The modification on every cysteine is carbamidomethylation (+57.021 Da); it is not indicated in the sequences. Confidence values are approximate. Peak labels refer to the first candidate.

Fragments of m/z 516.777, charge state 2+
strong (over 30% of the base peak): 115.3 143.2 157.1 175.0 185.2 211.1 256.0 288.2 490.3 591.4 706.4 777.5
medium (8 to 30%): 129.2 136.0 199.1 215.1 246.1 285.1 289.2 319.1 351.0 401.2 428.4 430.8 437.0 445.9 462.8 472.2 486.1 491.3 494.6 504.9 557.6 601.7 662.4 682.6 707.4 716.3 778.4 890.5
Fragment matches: 115.3 (a2), 143.2 (b2), 157.1 (y1-H2O), 175.0 (y1), 246.1 (y2), 256.0 (b3), 445.9 (y8++), 472.2 (y4-H2O or y9-H2O++), 490.3 (y4), 491.3 (y4 iso1), 591.4 (y5), 706.4 (y6), 707.4 (y6 iso1), 777.5 (y7), 778.4 (y7 iso1), 890.5 (y8)
Peptide: AALADTPFAR
How sure: almost certain
Other candidates: none found
Monoisotopic mass: 1031.5400 Da
Backbone bonds with an ion: 7 of 9
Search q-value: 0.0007
Order not fixed by the main ion series: P7-F8

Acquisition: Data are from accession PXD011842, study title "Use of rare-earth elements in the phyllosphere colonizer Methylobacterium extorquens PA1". This sample is of Methylorubrum extorquens PA1 origin. Sample details: strain: PA1; material: bacterial cells. enzyme=trypsin. Setup: Orbitrap Fusion, HCD. Low-resolution MS/MS; allow 0.5 m/z on fragment masses.